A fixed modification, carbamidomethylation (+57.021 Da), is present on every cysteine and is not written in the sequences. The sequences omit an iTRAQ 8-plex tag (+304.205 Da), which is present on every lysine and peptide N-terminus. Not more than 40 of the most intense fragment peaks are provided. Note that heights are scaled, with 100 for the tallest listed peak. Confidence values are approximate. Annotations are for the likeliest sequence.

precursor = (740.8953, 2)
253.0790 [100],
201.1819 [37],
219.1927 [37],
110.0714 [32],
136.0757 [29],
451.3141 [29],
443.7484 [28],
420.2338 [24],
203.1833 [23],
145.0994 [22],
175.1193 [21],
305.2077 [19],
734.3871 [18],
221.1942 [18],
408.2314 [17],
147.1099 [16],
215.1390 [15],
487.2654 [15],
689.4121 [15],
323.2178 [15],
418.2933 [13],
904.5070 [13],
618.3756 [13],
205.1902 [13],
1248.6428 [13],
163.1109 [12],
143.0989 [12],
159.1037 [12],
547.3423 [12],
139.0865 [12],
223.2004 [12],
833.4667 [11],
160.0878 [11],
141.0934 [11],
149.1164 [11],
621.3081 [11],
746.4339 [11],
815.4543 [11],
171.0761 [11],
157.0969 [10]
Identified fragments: 215.14 [y2]; 418.29 [b1]; 547.34 [b2]; 618.38 [b3]; 689.41 [b4]; 746.43 [b5]; 833.47 [b6]; 904.51 [b7]; 815.45 [b6-H2O]; 1248.64 [b11-H2O]
Proposed peptide: LEAAGSASSSTVP, 0.99
Molecular formula: C55[13C]7H105N16[15N]O24; Theoretical neutral mass: 1479.7724 Da; Error: +2.5 ppm; Share of listed intensity explained: 17%; Cleavages seen: 8 of 12; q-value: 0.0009; From protein: Coatomer subunit beta' (C7M84_003845, A0A423TM28); Residues: 951-963; Organism: Penaeus vannamei; Peptide ends: one end was not made by the enzyme

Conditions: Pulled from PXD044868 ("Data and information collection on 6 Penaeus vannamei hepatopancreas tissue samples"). Biological source: Penaeus vannamei. Enzyme used for proteolysis: trypsin. Which instrument? Q Exactive HF.